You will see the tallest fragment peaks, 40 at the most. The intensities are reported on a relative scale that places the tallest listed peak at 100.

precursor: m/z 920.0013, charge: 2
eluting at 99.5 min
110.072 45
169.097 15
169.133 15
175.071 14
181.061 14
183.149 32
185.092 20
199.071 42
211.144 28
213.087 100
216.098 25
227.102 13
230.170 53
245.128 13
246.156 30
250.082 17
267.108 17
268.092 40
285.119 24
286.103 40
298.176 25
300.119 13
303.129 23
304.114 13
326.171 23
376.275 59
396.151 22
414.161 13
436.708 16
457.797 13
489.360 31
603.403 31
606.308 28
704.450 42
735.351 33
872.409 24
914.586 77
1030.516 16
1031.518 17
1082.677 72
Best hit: (+42.01)-SSSQPDIPAPLTNLK(+229.16)
Confidence: secure
Modified residues: acetylation on the N-terminus and a TMT 6/10/11-plex tag on K15; Elemental formula: C78[13C]4H136N19[15N]O27; Precursor error: -5.9 ppm; Bonds covered: 7 of 14; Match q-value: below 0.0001; Source protein: aldehyde dehydrogenase (NAD(+)) (ALDH1A1, A0A3Q2HFL4); Location: 32-46; Organism: Equus caballus; Observed mass: 1837.988 Da
Marked peaks:
b2-H2O	199.071
intact tag	230.170
internal-SSQ-H2O	285.119
b3-H2O	286.103
internal-SSQ	303.129
b3	304.114
internal-PDI	326.171
y1	376.275
b4-H2O	414.161
y2	489.360
y3	603.403
y4	704.450
y6	914.586
y8	1082.677
Likely interfering peptide: (+229.16)-FNDEHIPDSPFVVPVASLSDDAR [z=3] - y2 246.156, b3 606.308, b4 735.351, b5 872.409, y10 1030.516

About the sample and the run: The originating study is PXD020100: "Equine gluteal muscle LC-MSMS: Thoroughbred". The sample material stems from Equus caballus. Recorded for this sample: strain: Thoroughbred; material: gluteus medius muscle; mixed groups: 5 RER-susceptible and 5 control horses in one TMT11 multiplex. The enzyme used for digestion was trypsin. Recorded on Q Exactive HF.